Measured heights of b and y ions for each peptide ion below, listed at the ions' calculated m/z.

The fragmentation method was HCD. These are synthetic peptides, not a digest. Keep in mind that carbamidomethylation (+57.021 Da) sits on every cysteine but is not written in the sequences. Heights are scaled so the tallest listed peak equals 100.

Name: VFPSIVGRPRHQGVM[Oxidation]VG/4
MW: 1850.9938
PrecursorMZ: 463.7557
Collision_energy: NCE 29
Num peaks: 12
175.108 41 y2
247.144 74 b2
322.143 4 y3
510.960 19 b14^3
535.960 100 y15^3
584.982 8 y16^3
605.317 13 y11^2
654.851 28 y12^2
711.393 45 y13^2
754.909 96 y14^2
765.936 10 b14^2
839.454 4 b15^2

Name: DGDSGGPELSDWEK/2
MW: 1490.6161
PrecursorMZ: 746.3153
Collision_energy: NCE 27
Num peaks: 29
147.113 19 y1
173.056 23 b2
276.155 15 y2
288.083 47 b3
375.115 26 b4
432.136 17 b5
462.235 20 y3
489.158 26 b6
502.240 32 y8^2
530.751 10 y9^2
559.262 6 y10^2
577.262 21 y4
602.778 14 y11^2
660.291 2 y12^2
664.294 78 y5
688.802 3 y13^2
715.253 10 b8
777.378 40 y6
828.337 13 b9
906.420 9 y7
915.369 4 b10
1003.473 100 y8
1030.396 3 b11
1060.495 64 y9
1117.516 76 y10
1204.548 36 y11
1216.475 2 b12
1319.575 3 y12
1345.518 4 b13

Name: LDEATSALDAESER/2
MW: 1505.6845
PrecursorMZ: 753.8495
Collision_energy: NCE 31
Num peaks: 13
175.119 39 y1
229.118 64 b2
358.161 45 b3
391.194 15 y3
530.246 18 b5
591.273 32 y5
706.300 48 y6
819.384 66 y7
890.421 44 y8
977.453 100 y9
1078.501 54 y10
1149.538 27 y11
1278.581 20 y12

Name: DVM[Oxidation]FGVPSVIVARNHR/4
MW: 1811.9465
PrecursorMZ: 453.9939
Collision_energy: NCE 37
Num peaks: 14
175.119 65 y1
215.103 9 b2
312.178 4 y2
327.183 5 y5^2
362.138 25 b3
376.717 10 y6^2
383.560 14 y10^3
433.259 24 y7^2
482.794 25 y8^2
526.310 100 y9^2
566.228 15 b5
574.836 70 y10^2
652.881 5 y12^2
653.359 3 y5

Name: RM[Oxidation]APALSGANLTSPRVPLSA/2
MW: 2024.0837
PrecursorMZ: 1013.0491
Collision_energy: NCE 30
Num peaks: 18
177.087 11 y2
304.144 26 b2
375.181 33 b3
387.224 100 y4
486.292 14 y5
739.446 65 y7
770.407 64 b15^2
819.941 33 b16^2
826.478 30 y8
927.526 23 y9
968.525 63 b19^2
1098.572 18 b11
1154.653 18 y11
1282.711 29 y13
1286.652 18 b13
1369.743 25 y14
1650.917 27 y17
1849.011 40 b18

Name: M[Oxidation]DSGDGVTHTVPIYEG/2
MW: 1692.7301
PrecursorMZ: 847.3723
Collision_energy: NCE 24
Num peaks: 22
205.082 8 y2
263.070 23 b2
350.102 6 b3
368.145 58 y3
522.150 5 b5
558.735 10 b11^2
578.282 94 y5
607.261 20 b12^2
663.803 27 b13^2
677.350 5 y6
745.335 39 b14^2
809.856 31 b15^2
916.346 4 b9
1016.505 5 y9
1017.394 6 b10
1116.463 100 b11
1172.595 4 y11
1287.622 6 y12
1326.599 47 b13
1344.643 8 y13
1431.675 7 y14
1489.663 11 b14

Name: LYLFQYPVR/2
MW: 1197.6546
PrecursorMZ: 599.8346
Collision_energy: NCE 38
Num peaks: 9
175.119 50 y1
277.155 65 b2
371.240 29 y3
534.303 36 y4
662.362 48 y5
665.366 5 b5
809.430 100 y6
922.515 99 y7
1085.578 17 y8

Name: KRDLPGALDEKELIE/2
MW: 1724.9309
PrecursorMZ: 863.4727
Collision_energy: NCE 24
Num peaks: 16
148.060 2 y1
400.230 5 b3
513.314 6 b4
612.341 4 b11^2
631.366 2 y5
676.862 18 b12^2
733.404 48 b13^2
738.426 2 b7
760.409 5 y6
789.946 100 b14^2
799.425 5 y14^2
851.510 3 b8
966.537 9 b9
1095.579 3 b10
1213.631 3 y11
1223.674 3 b11

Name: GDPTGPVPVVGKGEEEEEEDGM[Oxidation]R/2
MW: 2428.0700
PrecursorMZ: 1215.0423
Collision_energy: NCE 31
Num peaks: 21
175.119 7 y1
270.108 5 b3
371.156 5 b4
379.176 53 y3
428.178 12 b5
494.203 11 y4
525.230 7 b6
624.299 75 b7
805.336 5 y14^2
820.420 24 b9
903.397 36 y16^2
903.923 41 b18^2
919.488 15 b10
1001.457 12 y18^2
1029.968 17 y19^2
1129.018 100 y21^2
1139.416 5 y9
1325.480 21 y11
1510.596 21 y13
1609.665 10 y14
1805.786 39 y16